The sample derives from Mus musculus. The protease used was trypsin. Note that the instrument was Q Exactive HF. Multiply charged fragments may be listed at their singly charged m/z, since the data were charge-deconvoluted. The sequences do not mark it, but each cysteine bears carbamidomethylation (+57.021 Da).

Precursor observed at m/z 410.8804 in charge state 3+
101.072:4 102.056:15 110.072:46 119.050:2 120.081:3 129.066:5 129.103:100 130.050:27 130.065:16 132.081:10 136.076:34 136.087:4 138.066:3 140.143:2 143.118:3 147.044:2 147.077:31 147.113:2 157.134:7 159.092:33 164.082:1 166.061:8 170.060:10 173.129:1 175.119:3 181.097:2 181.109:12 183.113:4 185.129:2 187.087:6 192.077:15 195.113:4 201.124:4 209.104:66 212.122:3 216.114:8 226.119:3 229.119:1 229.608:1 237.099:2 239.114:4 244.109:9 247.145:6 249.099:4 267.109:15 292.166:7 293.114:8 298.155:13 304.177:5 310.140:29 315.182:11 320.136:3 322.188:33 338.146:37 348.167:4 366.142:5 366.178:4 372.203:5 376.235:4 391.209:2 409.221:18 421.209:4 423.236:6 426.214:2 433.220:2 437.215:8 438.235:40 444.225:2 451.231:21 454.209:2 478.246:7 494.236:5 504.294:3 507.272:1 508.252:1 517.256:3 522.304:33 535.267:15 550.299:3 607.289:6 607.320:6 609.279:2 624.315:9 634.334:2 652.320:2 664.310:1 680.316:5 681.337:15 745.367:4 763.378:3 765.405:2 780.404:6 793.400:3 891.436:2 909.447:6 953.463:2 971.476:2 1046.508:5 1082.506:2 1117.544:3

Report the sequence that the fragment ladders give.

The precursor at m/z 410.8804 with charge 3+ has a neutral mass of 1229.619 Da.

y ladder (C-terminus first), start = water + proton (19.018):
y1 147.077: +128.059 = Q
y2 310.140: +163.063 = Y
y3 438.235: +128.095 = K
y4 624.315: +186.080 = W
y5 681.337: +57.022 = G
y6 780.404: +99.067 = V
y7 909.447: +129.043 = E
y8 1046.508: +137.061 = H
y9 1117.544: +71.036 = A
Gap between the last y ion and the whole peptide (MH+): 113.08 = L/I

b ions read from the N-terminal end; the starting point is a proton (1.007):
b2 185.129: +184.122 = maybe A + L/I; order not shown
b3 322.188: +137.059 = H
b4 451.231: +129.043 = E
b5 550.299: +99.068 = V
b6 607.320: +57.021 = G
b7 793.400: +186.080 = W
Taking water and the last b ion from MH+ leaves 419.22 = an open gap

The peptide LAHEVGWKYQ is the match, with a theoretical mass of 1229.619 Da. The steps do not tell L from I, so the letters chosen there are not shown by the ladders.

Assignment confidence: 99%
Identified fragments: 101.07 [imm(Q)], 102.06 [imm(E)], 110.07 [imm(H)], 129.07 [y1-H2O], 130.05 [y1-NH3], 136.08 [imm(Y)], 147.08 [y1], 157.13 [a2], 159.09 [imm(W)], 181.11 [internal AH-CO], 185.13 [b2], 201.12 [internal EV-CO], 209.10 [internal AH], 216.11 [internal GW-CO], 226.12 [b4 2+], 229.12 [internal EV], 239.11 [internal HE-CO], 244.11 [internal GW], 249.10 [internal HE-H2O], 267.11 [internal HE], 292.17 [internal KY], 293.11 [y2-NH3], 304.18 [b3-H2O], 310.14 [y2], 315.18 [internal WK], 320.14 [internal AHE-H2O], 322.19 [b3], 338.15 [internal AHE], 348.17 [internal HEV-H2O], 366.18 [internal HEV], 372.20 [internal GWK], 421.21 [y3-NH3], 423.24 [a4], 433.22 [b4-H2O], 437.22 [internal AHEV], 438.24 [y3], 451.23 [b4], 478.25 [internal WKY], 522.30 [a5], 535.27 [internal GWKY], 550.30 [b5], 607.29 [y4-NH3], 607.32 [b6], 624.32 [y4], 664.31 [y5-NH3], 681.34 [y5], 763.38 [y6-NH3], 765.41 [a7], 780.40 [y6], 793.40 [b7], 891.44 [y7-H2O], 909.45 [y7], 1046.51 [y8], 1117.54 [y9]